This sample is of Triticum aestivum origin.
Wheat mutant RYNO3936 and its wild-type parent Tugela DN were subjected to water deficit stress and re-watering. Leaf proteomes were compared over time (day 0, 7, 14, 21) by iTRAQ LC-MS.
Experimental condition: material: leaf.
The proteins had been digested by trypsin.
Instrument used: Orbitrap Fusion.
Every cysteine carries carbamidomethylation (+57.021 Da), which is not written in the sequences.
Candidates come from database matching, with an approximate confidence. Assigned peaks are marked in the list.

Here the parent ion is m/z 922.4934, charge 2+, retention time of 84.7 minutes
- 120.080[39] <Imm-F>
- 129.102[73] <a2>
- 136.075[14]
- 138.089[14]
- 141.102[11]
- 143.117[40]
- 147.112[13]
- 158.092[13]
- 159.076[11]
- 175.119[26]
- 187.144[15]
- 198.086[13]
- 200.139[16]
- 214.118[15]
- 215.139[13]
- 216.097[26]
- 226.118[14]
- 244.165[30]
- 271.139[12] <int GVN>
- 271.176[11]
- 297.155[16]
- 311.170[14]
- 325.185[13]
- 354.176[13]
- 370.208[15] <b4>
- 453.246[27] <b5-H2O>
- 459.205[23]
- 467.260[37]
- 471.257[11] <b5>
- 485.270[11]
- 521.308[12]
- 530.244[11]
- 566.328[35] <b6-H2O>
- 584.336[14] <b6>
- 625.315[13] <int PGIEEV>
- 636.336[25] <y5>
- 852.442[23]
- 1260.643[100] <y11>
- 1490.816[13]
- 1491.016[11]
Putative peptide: VGVNTIPGIEEVNIFKD
Probability: 0.85
PTMs: none
Formula: C83H134N20O27
Theoretical neutral mass: 1842.9727 Da
Precursor mass error: -0.3 ppm
Bonds covered: 4 of 16
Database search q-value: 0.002
Termini: one end was not made by the enzyme
Residues whose order the peaks leave open: V1-N4, P7-V12, N13-D17